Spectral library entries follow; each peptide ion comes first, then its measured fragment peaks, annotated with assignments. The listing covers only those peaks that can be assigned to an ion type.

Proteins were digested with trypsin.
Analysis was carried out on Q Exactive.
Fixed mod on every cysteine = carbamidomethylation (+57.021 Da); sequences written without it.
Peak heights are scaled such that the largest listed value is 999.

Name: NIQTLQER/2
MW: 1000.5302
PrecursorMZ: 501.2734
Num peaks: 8
175.119 287 y1
200.140 999 a2
228.134 85 b2
304.163 73 y2
545.307 120 y4
646.350 217 y5
757.391 203 y6-NH3
774.405 865 y6
Reliability: almost certain

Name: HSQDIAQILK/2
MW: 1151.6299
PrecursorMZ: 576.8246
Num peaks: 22
101.070 160 imm. Q
110.072 999 imm. H
129.103 318 y1-H2O
130.087 220 y1-NH3
147.113 358 y1
197.104 64 a2
200.104 104 int(AQ)
225.099 206 b2
229.120 46 int(DI)
260.198 164 y2
331.125 92 int(SQD)
373.283 57 y3
444.211 55 int(SQDI)
450.174 49 b4-H2O
468.185 168 b4
581.268 260 b5
634.298 55 b6-H2O
652.305 358 b6
762.354 121 b7-H2O
780.366 327 b7
893.443 53 b8
1015.573 75 y9
Reliability: almost certain

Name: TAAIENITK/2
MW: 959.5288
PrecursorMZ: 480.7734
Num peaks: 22
102.056 41 imm. E
129.103 218 y1-H2O
130.087 108 y1-NH3
145.098 999 a2
147.113 166 y1
157.134 214 int(AI-CO)
173.092 512 b2
185.129 125 int(AI)
215.139 40 int(IT)
226.083 44 int(EN-H2O)
230.151 50 y2-H2O
243.134 55 int(IE)
244.093 131 int(EN)
248.161 188 y2
357.178 160 int(IEN)
361.245 54 y3
428.216 137 int(AIEN)
475.290 116 y4
586.318 51 y5-H2O
604.332 170 y5
717.417 145 y6
788.455 235 y7
Reliability: almost certain

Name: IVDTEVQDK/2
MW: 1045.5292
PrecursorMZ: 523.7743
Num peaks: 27
102.055 100 imm. E
129.103 266 y1-H2O
130.086 112 y1-NH3
147.113 226 y1
185.165 999 a2
199.072 130 int(DT-H2O)
201.124 90 int(EV-CO)
211.107 41 int(EV-H2O)
213.160 179 b2
215.103 37 int(VD)
217.082 106 int(DT)
228.135 48 int(VQ)
229.118 44 int(EV)
231.098 66 int(TE)
244.093 59 int(QD)
262.140 252 y2
328.115 244 int(DTE-H2O)
343.164 32 int(VQD)
346.126 264 int(DTE)
372.189 168 y3-H2O
373.171 230 y3-NH3
390.197 161 y3
445.195 122 int(VDTE)
489.268 222 y4
719.354 58 y6
834.381 358 y7
933.457 200 y8
Reliability: almost certain